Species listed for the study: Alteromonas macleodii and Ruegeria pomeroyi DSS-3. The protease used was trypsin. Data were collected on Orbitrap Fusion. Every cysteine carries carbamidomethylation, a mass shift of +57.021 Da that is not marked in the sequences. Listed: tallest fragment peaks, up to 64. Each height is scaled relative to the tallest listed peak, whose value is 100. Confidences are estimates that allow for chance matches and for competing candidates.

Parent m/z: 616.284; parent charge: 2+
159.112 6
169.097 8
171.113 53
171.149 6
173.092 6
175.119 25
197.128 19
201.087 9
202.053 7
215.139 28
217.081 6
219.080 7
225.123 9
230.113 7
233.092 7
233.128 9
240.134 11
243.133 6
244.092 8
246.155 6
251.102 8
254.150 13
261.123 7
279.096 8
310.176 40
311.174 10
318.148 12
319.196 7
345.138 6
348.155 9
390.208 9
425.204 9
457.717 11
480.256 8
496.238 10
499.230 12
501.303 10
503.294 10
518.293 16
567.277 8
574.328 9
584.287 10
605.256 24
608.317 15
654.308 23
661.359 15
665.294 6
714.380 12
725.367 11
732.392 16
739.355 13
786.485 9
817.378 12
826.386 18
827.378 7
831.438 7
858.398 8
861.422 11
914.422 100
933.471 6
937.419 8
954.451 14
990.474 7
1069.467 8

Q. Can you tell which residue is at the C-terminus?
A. Lysine, K.

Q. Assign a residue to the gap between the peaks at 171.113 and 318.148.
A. A residue mass of 147.035, that of methionine (M) with oxidation, matches the observed gap of 147.035.

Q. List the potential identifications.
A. VAM[Oxidation]PYSAADYK (99%)

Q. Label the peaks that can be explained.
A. y8 = 914.422 | b2 = 171.113 | y2 = 310.176 | int PYSAAD = 605.256 | y6 = 654.308 | b3-CH4SO = 254.150 | y7 = 817.378 | b3 = 318.148 | y8^2 = 457.717 | precursor-CH4SO^2 = 584.287 | y4 = 496.238 | y3 = 425.204 | int PYS = 348.155 | b9-CH4SO = 858.398 | y5 = 567.277 | int SAA = 230.113 | int SAAD = 345.138 | b6 = 665.294
Looks chimeric with: AVAPAAASGGCSNASALSQR (3+), giving y1 = 175.119 | y3 = 390.208 | y4 = 503.294 | y5 = 574.328 | y6 = 661.359 | y9 = 933.471